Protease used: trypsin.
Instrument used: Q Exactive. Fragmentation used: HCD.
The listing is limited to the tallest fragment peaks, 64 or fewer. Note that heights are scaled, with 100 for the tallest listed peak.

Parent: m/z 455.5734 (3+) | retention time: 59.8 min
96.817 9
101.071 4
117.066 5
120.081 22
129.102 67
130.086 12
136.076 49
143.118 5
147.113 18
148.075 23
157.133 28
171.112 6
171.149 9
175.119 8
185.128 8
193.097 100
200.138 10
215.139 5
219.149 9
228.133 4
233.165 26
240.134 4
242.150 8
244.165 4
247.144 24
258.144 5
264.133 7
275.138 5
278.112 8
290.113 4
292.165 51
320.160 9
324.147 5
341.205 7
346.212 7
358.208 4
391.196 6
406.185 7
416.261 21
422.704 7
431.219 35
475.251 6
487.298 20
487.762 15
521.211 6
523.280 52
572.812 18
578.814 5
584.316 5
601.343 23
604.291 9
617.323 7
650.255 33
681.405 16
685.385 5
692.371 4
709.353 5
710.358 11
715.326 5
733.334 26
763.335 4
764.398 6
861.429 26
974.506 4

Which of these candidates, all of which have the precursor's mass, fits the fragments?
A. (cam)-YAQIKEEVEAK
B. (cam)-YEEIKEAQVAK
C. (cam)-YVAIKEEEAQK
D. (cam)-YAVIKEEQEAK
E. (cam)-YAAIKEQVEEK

C, peptide (cam)-YVAIKEEEAQK. How many b and y ions match? 2 for A, 2 for B, 13 for C, 10 for D and 3 for E.

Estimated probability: 85%
Labelled peaks:
- 101.071: imm(Q)
- 129.102: y1-H2O
- 130.086: y1-NH3
- 136.076: imm(Y)
- 143.118: internal VA-CO
- 147.113: y1
- 157.133: internal AI-CO
- 171.112: internal VA
- 185.128: internal AI
- 193.097: a1
- 258.144: y2-NH3
- 292.165: a2
- 320.160: b2
- 346.212: y3
- 391.196: b3
- 422.704: y7-NH3^2
- 431.219: y7^2
- 475.251: y4
- 487.762: y8^2
- 523.280: y9^2
- 572.812: y10^2
- 604.291: y5
- 715.326: y6-H2O
- 733.334: y6
- 861.429: y7
- 974.506: y8